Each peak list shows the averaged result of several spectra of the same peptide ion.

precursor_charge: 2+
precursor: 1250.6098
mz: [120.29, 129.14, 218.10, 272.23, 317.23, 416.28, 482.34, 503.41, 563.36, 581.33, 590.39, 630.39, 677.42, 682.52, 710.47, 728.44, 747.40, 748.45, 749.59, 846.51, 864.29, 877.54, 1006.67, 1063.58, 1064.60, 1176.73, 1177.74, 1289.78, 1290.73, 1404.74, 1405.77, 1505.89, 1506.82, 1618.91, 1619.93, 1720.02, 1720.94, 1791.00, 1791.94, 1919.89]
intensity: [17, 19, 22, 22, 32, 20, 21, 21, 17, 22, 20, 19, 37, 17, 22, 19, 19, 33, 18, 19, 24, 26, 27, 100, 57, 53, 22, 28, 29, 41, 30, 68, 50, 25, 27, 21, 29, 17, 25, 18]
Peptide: FSSC(+57.02)VEATLTDLLGEEASSSVVAK
Match confidence: 0.99
Calculated monoisotopic mass: 2499.2051 Da; Intensity explained: 81%; Backbone bonds with an ion: 19 of 23; Residues whose order the peaks leave open: F1-C4, A23-K24
Marked peaks: 1063.58 = y11, 1505.89 = y15, 1064.60 = y11 isotope, 1176.73 = y12, 1506.82 = y15 isotope, 1404.74 = y14, 677.42 = y7, 748.45 = y8, 317.23 = y3, 1405.77 = y14 isotope, 1289.78 = y13, 1619.93 = y16 isotope, 1006.67 = y10, 877.54 = y9, 1618.91 = y16, 864.29 = b8-H2O, 218.10 = y2, 710.47 = b6, 581.33 = b5, 1177.74 = y12 isotope, 482.34 = b4, 1720.02 = y17, 503.41 = y5, 590.39 = y6, 416.28 = y4, 129.14 = y1-H2O, 749.59 = y8 isotope, 1919.89 = y19, 563.36 = b5-H2O, 1791.00 = y18

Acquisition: Organism(s): Zea mays. Fragmentation: HCD. Low-resolution MS/MS; allow 0.5 m/z on fragment masses.